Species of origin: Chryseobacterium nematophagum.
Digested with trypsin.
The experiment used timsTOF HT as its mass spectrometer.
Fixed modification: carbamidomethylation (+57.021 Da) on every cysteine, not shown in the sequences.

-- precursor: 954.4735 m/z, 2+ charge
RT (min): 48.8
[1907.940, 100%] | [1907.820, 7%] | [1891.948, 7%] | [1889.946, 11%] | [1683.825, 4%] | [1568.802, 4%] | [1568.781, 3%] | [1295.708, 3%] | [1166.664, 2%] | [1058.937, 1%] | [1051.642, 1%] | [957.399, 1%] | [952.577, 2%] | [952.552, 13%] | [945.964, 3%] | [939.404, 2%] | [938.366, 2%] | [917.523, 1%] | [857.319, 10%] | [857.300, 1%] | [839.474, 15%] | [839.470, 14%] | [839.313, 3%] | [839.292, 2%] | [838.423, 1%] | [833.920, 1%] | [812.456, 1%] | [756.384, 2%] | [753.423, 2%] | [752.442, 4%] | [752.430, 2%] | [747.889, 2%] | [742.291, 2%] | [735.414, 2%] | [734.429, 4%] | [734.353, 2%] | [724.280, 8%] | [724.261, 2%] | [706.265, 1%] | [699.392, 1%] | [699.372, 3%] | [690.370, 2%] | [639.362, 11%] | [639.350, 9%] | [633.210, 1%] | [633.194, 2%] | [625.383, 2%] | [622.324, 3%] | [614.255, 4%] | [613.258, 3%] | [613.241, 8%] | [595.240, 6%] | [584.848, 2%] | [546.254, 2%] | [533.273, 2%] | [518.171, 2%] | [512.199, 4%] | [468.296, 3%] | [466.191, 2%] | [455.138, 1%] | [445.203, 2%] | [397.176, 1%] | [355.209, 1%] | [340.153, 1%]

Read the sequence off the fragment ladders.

Precursor m/z = 954.4735, charge = 2+, neutral mass = 1906.932 Da.

y series read C-terminus first; origin at water plus a proton (19.018):
y 355.209: +336.191 = residues left unassigned
y 468.296: +113.087 = L/I
y 639.362: +171.066 = maybe G + N; order not shown
y 752.442: +113.080 = L/I
y 839.474: +87.032 = S
y 952.552: +113.078 = L/I
y 1166.664: +214.112 = maybe D + V, or L/I + T; order not shown
y 1295.708: +129.044 = E
y 1683.825: +388.117 = residues left unassigned
Intact peptide (MH+) less the final y ion: 224.11 = residues left unassigned

The b ladder begins at 1.007 (a proton) and is read from the N-terminus:
b 340.153: +339.146 = residues left unassigned
b 397.176: +57.023 = G
b 512.199: +115.023 = D
b 613.241: +101.042 = T
b 742.291: +129.050 = E
b 857.319: +115.028 = D

Joining the ladders at b 340.153 and y 1683.825: 115.03 = D
Joining the ladders at b 857.319 and y 952.552: 99.08 = V

What the steps support is (224.11 Da)DGDTEDVLSL(171.066 Da)L(336.191 Da); they leave the rest open. Each L may be isoleucine.

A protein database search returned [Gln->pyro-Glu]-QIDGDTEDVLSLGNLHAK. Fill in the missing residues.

- [Gln->pyro-Glu]-QI: calculated 224.116, observed 224.11
- GN: calculated 171.064, observed 171.066
- HAK: calculated 336.191, observed 336.191
Its calculated mass is 1906.927 Da, and the precursor gives 1906.932.

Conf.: 0.99
What each peak is:
- b(3), 340.153
- y(3), 355.209
- b(4), 397.176
- y(4), 468.296
- b(5), 512.199
- b(6)-18, 595.240
- b(6), 613.241
- y(6)-17, 622.324
- y(12)-18(2+), 639.350
- y(6), 639.362
- y(13)-17(2+), 690.370
- b(7)-18, 724.280
- y(7)-17, 735.414
- b(7), 742.291
- y(14)-17(2+), 747.889
- y(7), 752.442
- y(14)(2+), 756.384
- b(8)-18, 839.313
- y(8), 839.474
- b(8), 857.319
- b(9)-18, 938.366
- parent-17(2+), 945.964
- y(9), 952.552
- y(10), 1051.642
- y(11), 1166.664
- y(12), 1295.708
- y(15), 1568.781
- y(16), 1683.825
- parent, 1907.940